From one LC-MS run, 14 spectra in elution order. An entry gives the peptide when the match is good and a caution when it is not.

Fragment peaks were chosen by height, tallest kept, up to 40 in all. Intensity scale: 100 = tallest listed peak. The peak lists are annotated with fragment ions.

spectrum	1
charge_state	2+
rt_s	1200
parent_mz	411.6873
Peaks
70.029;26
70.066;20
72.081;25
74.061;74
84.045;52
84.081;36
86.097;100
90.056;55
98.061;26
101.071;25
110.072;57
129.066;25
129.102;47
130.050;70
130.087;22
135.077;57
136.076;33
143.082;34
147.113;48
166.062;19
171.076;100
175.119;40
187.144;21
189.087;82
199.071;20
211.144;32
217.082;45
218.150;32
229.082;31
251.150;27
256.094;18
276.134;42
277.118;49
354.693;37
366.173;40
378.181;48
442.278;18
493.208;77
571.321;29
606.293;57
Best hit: none found

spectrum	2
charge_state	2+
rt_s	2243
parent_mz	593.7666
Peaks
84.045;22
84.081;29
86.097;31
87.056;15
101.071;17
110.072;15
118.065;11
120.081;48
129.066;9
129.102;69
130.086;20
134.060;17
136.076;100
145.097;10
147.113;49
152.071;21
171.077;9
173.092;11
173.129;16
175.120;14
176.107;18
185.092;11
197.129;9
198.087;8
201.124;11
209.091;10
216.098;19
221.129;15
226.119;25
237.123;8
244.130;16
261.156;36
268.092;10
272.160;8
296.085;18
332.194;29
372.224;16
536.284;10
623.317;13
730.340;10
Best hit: not identified

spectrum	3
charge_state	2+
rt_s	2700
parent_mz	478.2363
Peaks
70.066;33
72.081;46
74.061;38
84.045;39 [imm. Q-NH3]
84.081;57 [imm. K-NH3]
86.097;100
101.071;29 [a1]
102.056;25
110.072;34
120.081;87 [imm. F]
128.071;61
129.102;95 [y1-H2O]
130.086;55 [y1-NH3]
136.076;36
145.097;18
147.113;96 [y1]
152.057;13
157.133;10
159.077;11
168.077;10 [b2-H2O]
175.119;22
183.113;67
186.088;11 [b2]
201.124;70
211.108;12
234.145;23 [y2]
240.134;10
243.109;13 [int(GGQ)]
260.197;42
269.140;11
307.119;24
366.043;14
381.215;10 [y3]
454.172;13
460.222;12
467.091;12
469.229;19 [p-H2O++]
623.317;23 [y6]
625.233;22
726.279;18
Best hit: QGFGGQFSK
Match probability: 85%
Other possibilities: none close
PTMs: none
Calculated mass: 954.4559 Da
Error: +2.2 ppm
Intensity explained: 42%
Stretches of unproven order: Q1-G2, G4-Q6

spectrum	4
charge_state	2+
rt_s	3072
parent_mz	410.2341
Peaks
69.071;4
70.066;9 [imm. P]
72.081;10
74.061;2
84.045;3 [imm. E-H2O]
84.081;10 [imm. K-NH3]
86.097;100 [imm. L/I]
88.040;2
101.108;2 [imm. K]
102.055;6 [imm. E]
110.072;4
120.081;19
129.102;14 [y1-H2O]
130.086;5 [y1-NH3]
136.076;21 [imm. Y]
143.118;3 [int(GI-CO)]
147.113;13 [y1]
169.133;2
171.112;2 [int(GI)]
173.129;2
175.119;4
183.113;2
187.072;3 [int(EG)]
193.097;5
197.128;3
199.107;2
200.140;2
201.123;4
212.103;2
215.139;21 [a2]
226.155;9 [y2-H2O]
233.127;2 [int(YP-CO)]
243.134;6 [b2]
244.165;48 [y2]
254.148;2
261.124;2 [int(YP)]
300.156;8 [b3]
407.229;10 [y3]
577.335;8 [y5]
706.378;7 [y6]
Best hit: IEGIYPK
Match probability: 95%
Other possibilities: none close
PTMs: none
Calculated mass: 818.4538 Da
Error: -0.2 ppm
Intensity explained: 81%
From protein: LRRCT domain-containing protein (lron-8, Q9N5D7)
Stretches of unproven order: none

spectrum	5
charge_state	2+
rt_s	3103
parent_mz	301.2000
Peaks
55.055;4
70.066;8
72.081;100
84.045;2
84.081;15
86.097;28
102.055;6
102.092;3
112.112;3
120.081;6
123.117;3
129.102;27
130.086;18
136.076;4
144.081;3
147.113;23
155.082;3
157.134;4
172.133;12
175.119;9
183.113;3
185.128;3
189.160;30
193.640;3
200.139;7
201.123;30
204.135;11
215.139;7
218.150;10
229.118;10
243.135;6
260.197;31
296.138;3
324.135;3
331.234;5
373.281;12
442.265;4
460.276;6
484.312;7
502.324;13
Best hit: not identified

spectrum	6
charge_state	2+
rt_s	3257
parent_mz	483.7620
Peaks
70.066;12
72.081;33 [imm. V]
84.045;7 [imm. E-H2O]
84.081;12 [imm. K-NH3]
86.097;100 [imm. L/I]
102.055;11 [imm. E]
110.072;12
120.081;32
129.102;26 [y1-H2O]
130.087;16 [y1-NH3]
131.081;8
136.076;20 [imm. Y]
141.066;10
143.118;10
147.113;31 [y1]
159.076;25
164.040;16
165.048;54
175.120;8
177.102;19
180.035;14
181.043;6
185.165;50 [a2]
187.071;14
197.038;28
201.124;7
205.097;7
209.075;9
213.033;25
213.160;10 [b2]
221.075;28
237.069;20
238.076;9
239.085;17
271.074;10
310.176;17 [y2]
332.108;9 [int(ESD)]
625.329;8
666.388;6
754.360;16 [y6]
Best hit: LVESDIYK
Match probability: 70%
Other possibilities: none close

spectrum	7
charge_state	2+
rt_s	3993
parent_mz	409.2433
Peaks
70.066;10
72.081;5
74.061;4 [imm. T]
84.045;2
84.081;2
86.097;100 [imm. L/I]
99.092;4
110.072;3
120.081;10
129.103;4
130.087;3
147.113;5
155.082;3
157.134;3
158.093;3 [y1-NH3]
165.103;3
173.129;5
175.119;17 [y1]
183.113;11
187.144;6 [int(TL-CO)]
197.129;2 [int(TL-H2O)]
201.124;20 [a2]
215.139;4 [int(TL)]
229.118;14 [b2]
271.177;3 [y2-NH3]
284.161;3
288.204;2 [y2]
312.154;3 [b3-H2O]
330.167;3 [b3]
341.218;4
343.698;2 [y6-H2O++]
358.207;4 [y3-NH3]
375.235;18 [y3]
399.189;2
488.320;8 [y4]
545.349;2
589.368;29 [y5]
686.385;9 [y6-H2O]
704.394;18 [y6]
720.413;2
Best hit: LDTLSIR
Match probability: 90%
Other possibilities: IDTLSIR 5%
The I/L forms fit the peaks equally well.
PTMs: none
Calculated mass: 816.4705 Da
Error: +1.9 ppm
Intensity explained: 76%
Stretches of unproven order: none

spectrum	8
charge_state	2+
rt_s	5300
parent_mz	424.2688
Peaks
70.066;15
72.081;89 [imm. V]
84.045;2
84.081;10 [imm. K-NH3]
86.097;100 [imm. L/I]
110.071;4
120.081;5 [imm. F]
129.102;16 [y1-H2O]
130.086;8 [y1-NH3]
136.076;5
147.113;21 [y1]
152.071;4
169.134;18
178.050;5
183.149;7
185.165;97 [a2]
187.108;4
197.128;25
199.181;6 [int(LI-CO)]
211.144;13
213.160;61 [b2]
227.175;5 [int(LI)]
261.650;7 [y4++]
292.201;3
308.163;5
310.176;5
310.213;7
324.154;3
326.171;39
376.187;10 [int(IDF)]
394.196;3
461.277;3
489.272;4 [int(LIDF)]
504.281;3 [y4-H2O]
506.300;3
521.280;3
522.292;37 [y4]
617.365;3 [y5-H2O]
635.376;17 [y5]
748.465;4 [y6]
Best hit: VLIDFLK
Match probability: 35%
Other possibilities: VILDFLK 35%
The I/L forms fit the peaks equally well.

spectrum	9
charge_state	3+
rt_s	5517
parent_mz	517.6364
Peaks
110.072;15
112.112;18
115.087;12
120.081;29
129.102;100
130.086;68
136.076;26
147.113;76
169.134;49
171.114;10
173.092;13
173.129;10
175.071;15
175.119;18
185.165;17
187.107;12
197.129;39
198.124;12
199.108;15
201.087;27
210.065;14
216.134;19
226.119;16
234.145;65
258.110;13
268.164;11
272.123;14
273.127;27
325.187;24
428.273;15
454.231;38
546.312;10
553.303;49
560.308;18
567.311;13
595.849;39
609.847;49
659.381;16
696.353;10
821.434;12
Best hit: no peptide assigned

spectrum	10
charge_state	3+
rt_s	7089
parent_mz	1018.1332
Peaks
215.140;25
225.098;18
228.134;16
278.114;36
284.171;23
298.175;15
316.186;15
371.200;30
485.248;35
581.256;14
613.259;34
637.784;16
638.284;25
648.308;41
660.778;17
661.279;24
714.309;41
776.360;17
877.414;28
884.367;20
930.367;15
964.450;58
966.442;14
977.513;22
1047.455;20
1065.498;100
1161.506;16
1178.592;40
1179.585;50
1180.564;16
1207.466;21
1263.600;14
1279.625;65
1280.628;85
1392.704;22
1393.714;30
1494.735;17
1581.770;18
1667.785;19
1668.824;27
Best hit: no confident match

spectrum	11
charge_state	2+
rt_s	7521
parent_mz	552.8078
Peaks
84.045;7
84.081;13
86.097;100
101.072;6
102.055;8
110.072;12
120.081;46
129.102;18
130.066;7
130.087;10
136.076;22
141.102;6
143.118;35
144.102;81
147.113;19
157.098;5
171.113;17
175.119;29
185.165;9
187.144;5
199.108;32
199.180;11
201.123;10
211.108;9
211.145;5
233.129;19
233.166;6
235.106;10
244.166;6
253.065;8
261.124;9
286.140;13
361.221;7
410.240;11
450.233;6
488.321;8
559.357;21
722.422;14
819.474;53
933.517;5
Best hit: unidentified

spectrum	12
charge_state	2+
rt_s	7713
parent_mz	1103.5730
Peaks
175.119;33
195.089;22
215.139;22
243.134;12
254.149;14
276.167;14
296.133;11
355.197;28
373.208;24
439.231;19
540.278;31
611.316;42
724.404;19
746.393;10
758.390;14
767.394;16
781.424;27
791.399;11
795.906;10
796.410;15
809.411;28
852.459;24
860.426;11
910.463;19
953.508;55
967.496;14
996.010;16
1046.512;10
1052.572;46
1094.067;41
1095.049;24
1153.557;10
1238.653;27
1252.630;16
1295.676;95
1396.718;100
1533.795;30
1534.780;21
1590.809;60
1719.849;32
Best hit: no confident match

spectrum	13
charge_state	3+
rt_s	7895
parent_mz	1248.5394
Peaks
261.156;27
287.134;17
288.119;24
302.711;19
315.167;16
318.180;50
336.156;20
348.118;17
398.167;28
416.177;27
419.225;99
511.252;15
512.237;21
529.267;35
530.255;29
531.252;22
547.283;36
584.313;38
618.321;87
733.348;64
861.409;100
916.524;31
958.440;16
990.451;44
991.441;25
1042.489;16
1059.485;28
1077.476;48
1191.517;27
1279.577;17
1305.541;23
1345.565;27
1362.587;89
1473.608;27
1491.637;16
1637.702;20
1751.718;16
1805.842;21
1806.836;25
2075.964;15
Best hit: unassigned

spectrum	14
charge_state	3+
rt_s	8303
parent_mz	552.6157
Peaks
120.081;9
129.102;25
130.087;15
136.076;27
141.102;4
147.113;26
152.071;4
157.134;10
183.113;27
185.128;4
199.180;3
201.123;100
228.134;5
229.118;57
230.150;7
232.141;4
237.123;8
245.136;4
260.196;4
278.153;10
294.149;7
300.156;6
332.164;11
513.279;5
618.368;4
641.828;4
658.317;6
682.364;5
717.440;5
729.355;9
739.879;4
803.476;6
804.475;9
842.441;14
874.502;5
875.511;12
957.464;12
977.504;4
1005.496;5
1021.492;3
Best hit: none found

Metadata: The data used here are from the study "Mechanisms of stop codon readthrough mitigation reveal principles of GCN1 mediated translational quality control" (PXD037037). The study covers Caenorhabditis elegans and Homo sapiens. The study examines how metazoan cells clear proteins made by stop codon readthrough into the 3′UTR, involving the BAG6 chaperone complex and the ribosome collision sensor GCN1. Proteomics covers affinity pull-downs (GFP-Trap interactome and mRNA pull-down of a YFP reporter) from C. elegans and samples from human HEK293 cells. Digestion: trypsin. Spectra were recorded on Q Exactive HF using HCD fragmentation.